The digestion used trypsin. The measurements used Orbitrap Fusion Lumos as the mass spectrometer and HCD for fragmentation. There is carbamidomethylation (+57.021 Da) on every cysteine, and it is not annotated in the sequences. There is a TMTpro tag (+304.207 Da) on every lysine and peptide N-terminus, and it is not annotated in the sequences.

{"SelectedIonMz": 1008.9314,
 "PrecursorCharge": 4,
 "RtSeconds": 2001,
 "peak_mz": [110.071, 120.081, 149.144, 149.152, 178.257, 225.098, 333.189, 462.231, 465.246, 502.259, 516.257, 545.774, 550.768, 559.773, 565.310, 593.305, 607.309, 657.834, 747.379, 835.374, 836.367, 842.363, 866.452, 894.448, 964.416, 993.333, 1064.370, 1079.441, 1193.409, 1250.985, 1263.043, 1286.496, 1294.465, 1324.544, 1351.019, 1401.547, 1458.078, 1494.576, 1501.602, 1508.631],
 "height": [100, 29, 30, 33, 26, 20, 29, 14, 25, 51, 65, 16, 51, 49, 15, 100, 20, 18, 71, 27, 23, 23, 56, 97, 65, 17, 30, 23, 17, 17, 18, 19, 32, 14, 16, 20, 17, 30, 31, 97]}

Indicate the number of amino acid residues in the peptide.
The peptide has 33 residues.

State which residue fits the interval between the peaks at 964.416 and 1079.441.
The residue matching the gap of 115.025 is aspartate (D), residue mass 115.027.

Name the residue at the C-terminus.
Arginine (R)

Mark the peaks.
y3 = 333.189, y4 = 462.231, y7 = 835.374, y8 = 964.416, y9 = 1079.441, y12 = 1324.544, y14 = 1508.631, y22++ = 1250.985, y23++ = 1286.496, y24++ = 1351.019, y25++ = 1401.547, y26++ = 1458.078, y27++ = 1501.602, b1 = 465.246, b2 = 593.305, b4 = 747.379, b5 = 894.448, b6++ = 516.257, b7++ = 559.773, b19++ = 1263.043, b19+++ = 842.363, b7-H2O++ = 550.768, b8-H2O++ = 607.309, b9-H2O++ = 657.834, a2 = 565.310, a5 = 866.452, int(HS) = 225.098, H immonium = 110.071, F immonium = 120.081

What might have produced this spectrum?
CQPGFHSLTEAGCRPCSCDPSGSTDECNVETGR (0.99)